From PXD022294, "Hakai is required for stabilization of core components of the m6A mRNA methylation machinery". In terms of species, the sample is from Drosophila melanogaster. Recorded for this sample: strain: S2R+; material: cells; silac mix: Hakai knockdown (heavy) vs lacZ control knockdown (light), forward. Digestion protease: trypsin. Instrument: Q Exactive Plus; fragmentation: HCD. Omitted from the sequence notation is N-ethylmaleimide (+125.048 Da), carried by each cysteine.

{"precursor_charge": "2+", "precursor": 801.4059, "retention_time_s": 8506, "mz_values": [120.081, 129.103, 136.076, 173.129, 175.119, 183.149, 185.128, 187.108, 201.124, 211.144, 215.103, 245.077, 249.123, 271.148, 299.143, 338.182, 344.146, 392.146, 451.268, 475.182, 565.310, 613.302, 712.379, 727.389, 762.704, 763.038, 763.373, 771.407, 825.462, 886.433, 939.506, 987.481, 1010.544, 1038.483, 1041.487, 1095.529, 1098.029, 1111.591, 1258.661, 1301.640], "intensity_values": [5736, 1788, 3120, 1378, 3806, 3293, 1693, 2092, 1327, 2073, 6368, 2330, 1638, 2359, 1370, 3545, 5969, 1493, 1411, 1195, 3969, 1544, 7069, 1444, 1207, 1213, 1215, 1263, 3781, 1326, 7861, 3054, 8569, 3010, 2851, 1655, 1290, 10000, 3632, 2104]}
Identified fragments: 120.081 imm. F, 136.076 imm. Y, 175.119 y1, 187.108 a2, 215.103 b2, 245.077 internal DE, 249.123 internal FT, 338.182 y2, 344.146 b3, 392.146 internal DEF, 451.268 y3, 565.310 y4, 712.379 y5, 825.462 y6, 939.506 y7, 1010.544 y8, 1111.591 y9, 1258.661 y10
Peptide call: VDEFTANLFNIYR, confident, 99%
Molecular formula: C74H108N18O22
Calculated mass: 1600.7886 Da
Intensity explained: 68%
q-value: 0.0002
Precursor neutral mass: 1600.797 Da